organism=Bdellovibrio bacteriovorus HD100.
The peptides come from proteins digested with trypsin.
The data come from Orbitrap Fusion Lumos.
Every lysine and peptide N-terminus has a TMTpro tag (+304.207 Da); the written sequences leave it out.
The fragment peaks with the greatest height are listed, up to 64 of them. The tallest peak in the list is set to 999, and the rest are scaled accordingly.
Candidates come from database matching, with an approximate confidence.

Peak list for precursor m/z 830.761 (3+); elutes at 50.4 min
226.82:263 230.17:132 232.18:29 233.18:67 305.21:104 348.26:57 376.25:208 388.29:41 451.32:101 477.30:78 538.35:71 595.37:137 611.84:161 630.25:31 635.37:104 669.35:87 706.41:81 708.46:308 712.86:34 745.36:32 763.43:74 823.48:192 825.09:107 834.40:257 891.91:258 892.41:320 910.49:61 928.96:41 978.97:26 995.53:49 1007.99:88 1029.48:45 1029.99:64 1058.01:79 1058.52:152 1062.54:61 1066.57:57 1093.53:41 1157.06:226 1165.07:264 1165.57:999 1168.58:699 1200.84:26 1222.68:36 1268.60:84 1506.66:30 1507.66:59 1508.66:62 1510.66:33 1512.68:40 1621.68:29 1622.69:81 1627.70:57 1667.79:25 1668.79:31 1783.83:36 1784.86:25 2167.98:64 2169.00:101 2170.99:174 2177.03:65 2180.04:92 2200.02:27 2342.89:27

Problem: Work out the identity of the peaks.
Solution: 451.32 y1 | 538.35 y2 | 595.37 y3 | 708.46 y4 | 823.48 y5 | 995.53 y7 | 1066.57 y8 | 1222.68 y9 | 611.84 y9++ | 669.35 y10++ | 1784.86 y14 | 978.97 y16++ | 1058.01 y18++ | 376.25 b1 | 477.30 b2 | 635.37 b4 | 706.41 b5 | 763.43 b6 | 910.49 b7 | 1268.60 b10 | 712.86 b11++ | 1667.79 b14 | 834.40 b14++ | 891.91 b15++ | 348.26 a1 | 825.09 p-NH3+++ | 305.21 whole tag | 892.41 b15++ 13C | 1058.52 y18++ 13C | 1668.79 b14 13C

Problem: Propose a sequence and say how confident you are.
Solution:
* ATGTAGFNEDRAGDDLGSK: high

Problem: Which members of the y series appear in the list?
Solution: y1, y2, y3, y4, y5, y7, y8, y9, y10, y14, y16 and y18.